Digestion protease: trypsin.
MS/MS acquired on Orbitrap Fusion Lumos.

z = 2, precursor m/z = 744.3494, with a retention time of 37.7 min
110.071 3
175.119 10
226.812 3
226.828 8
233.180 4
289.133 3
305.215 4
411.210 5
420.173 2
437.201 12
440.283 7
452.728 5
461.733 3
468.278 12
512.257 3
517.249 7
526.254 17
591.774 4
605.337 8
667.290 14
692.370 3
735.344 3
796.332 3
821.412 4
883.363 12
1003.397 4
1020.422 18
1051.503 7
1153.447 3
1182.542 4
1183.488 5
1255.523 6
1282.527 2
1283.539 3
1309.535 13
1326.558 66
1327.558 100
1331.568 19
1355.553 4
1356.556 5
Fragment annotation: 1020.42 y8; 526.25 b6²⁺; 667.29 y5; 437.20 y3; 468.28 b1; 883.36 y7; 175.12 y1; 605.34 b2; 440.28 a1; 1051.50 b6; 517.25 b6-H2O²⁺; 452.73 b5-H2O²⁺; 411.21 b4²⁺; 305.22 intact tag; 821.41 b4; 591.77 b7²⁺; 1182.54 b7; 1003.40 y8-NH3; 289.13 y2-NH3; 735.34 parent-H2O²⁺; 461.73 b5²⁺; 692.37 b3; 796.33 y6; 110.07 immonium H; 420.17 y3-NH3
Suggested sequence: [TMTpro]-YHSETEMMR 99%
PTMs: a TMTpro tag on the N-terminus
Formula: C56[13C]7H99N15[15N]2O20S2
Monoisotopic mass: 1486.6869 Da
Error: -1.8 ppm
Matched intensity: 42%
Bonds covered: 8 of 8
Observed mass: 1486.684 Da
Residues whose order the peaks leave open: none